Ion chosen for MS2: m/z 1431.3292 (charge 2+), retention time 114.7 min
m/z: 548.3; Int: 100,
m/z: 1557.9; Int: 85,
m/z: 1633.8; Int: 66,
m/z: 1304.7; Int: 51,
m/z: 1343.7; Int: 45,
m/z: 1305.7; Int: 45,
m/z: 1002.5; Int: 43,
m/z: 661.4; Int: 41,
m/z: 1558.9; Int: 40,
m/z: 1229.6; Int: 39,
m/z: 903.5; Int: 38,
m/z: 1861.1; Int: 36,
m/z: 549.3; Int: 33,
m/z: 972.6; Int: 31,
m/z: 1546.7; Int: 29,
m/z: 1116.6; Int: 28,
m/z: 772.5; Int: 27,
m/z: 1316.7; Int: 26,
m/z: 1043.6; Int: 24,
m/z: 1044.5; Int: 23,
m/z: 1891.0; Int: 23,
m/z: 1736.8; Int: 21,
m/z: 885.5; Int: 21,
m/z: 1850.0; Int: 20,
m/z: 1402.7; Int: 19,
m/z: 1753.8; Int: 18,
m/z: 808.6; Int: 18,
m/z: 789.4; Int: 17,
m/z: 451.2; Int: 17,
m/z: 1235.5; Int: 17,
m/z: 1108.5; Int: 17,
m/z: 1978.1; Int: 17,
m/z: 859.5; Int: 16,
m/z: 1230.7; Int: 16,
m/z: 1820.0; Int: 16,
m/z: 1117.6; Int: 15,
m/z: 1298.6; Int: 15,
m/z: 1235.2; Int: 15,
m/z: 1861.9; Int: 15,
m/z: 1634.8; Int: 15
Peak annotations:
451.2  y1
548.3  y2
661.4  y3
808.6  y4
1108.5  y7
1304.7  y9
1002.5  y17++
859.5  b5
972.6  b6
1043.6  b7
1343.7  b11
1557.9  b13
1753.8  b15
1402.7  y10-NH3
1850.0  b16-H2O
549.3  y2 iso1
1305.7  y9 iso1
1558.9  b13 iso1
Suggested sequence: [TMTpro]-LLEAQIASGGVVDPVNSVFLPK[TMTpro]
Probability: 0.90
Formula: C119[13C]14H219N27[15N]4O37; Theoretical neutral mass: 2860.6559 Da; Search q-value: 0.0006; Neutral mass: 2860.644 Da; Residues whose order the peaks leave open: L1-Q5, S8-V11, V12-D13, P14-V15, N16-V18

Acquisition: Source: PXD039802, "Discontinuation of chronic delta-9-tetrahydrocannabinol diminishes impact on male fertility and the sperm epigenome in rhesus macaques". Sample organism: Macaca mulatta. Experimental condition: run type: fraction series; material: seminal fluid; mixed conditions: pre-THC, moderate THC, heavy THC and post-discontinuation samples plus pooled reference. Proteins were digested with trypsin. Spectra were acquired on Orbitrap Fusion. The fragment scans are low resolution (about ±0.5 m/z).